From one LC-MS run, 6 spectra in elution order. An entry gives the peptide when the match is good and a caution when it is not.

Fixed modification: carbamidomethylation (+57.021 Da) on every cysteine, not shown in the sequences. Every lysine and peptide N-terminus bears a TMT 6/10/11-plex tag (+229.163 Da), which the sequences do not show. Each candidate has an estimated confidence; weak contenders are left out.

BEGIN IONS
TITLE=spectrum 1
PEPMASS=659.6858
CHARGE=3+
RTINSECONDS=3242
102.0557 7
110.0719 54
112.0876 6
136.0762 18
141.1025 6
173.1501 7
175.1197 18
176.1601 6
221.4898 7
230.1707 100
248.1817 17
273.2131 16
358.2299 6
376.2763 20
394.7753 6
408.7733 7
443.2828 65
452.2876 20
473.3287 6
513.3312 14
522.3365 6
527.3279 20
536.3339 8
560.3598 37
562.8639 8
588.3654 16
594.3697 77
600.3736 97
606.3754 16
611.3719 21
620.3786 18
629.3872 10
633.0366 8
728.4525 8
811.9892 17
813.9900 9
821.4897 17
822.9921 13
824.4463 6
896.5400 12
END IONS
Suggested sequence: AGTKS(ph)PAVS(ph)PSK
Confidence in the match: 95%
What each peak is: 376.2763 y1 +K | 560.3598 y3 +PS | 358.2299 b2 +AG | 408.7733 b4++ +TK | 629.3872 y4-H3PO4 | 728.4525 y5-H3PO4 | 896.5400 y7-H3PO4 | 443.2828 b5-H3PO4++ | 527.3279 b7-H3PO4++ | 273.2131 a1 | 230.1707 whole tag

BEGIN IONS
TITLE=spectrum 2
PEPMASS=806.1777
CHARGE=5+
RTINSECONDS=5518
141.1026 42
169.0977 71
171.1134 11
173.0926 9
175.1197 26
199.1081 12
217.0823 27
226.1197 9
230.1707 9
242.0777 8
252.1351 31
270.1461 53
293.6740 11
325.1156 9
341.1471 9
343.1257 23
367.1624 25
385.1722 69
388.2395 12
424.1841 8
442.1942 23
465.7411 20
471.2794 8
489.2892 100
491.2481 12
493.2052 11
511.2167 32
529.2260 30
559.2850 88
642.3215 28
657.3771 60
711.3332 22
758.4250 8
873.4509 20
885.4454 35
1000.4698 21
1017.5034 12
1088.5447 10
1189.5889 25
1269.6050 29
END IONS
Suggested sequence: SATPATDGSATPATDGSVTPATDGSITPATDGSVT(ph)PATDR
Confidence in the match: 85%
Competing matches: something else, probability 15%
What each peak is: 175.1197 y1 +R | 559.2850 y5 | 388.2395 b2 +SA | 489.2892 b3 +T | 657.3771 b5 +PA | 758.4250 b6 +T | 873.4509 b7 +D | 1017.5034 b9 +GS | 1088.5447 b10 +A | 1189.5889 b11 +T | 642.3215 y6-H3PO4 | 885.4454 y9-H3PO4 | 1000.4698 y10-H3PO4 | 1269.6050 y13-H3PO4 | 471.2794 b3-H2O | 141.1026 internal PA-CO | 169.0977 internal PA | 171.1134 internal TP-CO | 173.0926 internal AT | 199.1081 internal TP | 217.0823 internal TD | 252.1351 internal ATP-H2O | 270.1461 internal ATP | 385.1722 internal PATD | 442.1942 internal PATDG | 529.2260 internal PATDGS | 230.1707 whole tag

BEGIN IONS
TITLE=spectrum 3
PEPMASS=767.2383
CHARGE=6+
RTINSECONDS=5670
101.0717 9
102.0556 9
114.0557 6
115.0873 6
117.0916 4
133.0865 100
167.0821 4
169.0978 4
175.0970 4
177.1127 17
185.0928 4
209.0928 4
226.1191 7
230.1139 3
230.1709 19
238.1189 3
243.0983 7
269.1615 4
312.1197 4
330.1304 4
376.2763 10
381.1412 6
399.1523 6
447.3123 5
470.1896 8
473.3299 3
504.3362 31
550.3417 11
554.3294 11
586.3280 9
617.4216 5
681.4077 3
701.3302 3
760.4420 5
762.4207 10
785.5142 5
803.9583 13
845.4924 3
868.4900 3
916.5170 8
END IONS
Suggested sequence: M(ox)NQLLSRT(ph)PALS(ph)PQRPLTTQQPQSGTLKEPDSSK
Confidence in the match: 30%
Competing matches: M(ox)NQLLS(ph)RTPALS(ph)PQRPLTTQQPQSGTLKEPDSSK, probability 10%; something else, probability 60%
The peaks do not settle the modification site.
What each peak is under the best match: 376.2763 y1 +K | 550.3417 y3 +SS | 762.4207 y5 +PD | 681.4077 y8++ +LKE | 760.4420 y10++ +GT | 803.9583 y11++ +S | 916.5170 y13++ +PQ | 586.3280 b8-H3PO4++ | 101.0717 Q immonium | 102.0556 E immonium | 230.1709 whole tag

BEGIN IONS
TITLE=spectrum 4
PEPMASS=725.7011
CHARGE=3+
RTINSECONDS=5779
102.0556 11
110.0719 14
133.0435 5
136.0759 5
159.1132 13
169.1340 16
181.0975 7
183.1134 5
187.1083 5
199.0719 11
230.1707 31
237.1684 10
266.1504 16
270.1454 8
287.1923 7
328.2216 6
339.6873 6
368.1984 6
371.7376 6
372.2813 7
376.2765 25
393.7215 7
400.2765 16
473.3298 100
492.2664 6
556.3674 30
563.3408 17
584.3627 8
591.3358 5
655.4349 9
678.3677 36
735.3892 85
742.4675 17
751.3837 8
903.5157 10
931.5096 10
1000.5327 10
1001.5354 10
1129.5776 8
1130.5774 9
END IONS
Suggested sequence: DSRTDVYTEQPT(ph)PK
Confidence in the match: 85%
Competing matches: something else, probability 15%
What each peak is: 376.2765 y1 +K | 473.3298 y2 +P | 237.1684 y2++ | 751.3837 y4 +PT(ph) | 556.3674 y3-H3PO4 | 102.0556 E immonium | 136.0759 Y immonium | 230.1707 whole tag

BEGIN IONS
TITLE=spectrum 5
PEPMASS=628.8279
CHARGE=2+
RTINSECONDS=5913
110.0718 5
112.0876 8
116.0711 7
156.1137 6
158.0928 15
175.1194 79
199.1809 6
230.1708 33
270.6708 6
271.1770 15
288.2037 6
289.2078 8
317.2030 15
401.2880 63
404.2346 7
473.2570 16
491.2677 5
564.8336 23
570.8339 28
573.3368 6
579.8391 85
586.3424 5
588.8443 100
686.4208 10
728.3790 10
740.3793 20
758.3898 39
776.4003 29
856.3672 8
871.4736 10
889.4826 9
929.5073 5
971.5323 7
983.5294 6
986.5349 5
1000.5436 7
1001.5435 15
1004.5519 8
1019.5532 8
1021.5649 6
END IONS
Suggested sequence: SSS(ph)LGDLLR
Confidence in the match: 95%
What each peak is: 175.1194 y1 +R | 288.2037 y2 +L | 401.2880 y3 +L | 573.3368 y5 +GD | 686.4208 y6 +L | 317.2030 b1 +S | 404.2346 b2 +S | 856.3672 b6 | 158.0928 y1-NH3 | 271.1770 y2-NH3 | 473.2570 b3-H3PO4 | 586.3424 b4-H3PO4 | 758.3898 b6-H3PO4 | 871.4736 b7-H3PO4 | 289.2078 a1 | 579.8391 parent-H3PO4++ | 112.0876 R-NH3 immonium | 230.1708 whole tag

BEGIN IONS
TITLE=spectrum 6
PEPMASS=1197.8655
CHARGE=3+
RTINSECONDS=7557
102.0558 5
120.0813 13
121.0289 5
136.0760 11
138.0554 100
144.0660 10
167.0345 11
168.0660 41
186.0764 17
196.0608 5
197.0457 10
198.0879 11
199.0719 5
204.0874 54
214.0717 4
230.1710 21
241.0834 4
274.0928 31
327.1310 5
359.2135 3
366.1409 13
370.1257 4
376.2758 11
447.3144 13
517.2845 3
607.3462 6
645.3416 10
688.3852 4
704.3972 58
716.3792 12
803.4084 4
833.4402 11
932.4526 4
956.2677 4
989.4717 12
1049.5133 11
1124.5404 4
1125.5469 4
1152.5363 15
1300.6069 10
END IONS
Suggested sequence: EGTQASEGYFS(ph)QSQEEEFAQSEEPCAK
Confidence in the match: 50%
Competing matches: EGTQASEGYFSQS(ph)QEEEFAQSEEPCAK, probability 40%
The peaks do not settle the modification site.
What each peak is under the best match: 376.2758 y1 +K | 447.3144 y2 +A | 607.3462 y3 +C | 704.3972 y4 +P | 833.4402 y5 +E | 1049.5133 y7 +SE | 359.2135 b1 +E | 517.2845 b3 +GT | 645.3416 b4 +Q | 716.3792 b5 +A | 803.4084 b6 +S | 932.4526 b7 +E | 989.4717 b8 +G | 1152.5363 b9 +Y | 688.3852 a5 | 1124.5404 a9 | 102.0558 E immonium | 120.0813 F immonium | 136.0760 Y immonium | 230.1710 whole tag | 1125.5469 a9 iso1

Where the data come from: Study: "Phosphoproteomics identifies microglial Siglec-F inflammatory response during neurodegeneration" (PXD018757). The sample material stems from Mus musculus. Sample details: method: TMT labelled, phosphopeptide enrichment, LC-MS/MS. Enzyme used for proteolysis: trypsin. Tandem mass spectra were obtained by HCD.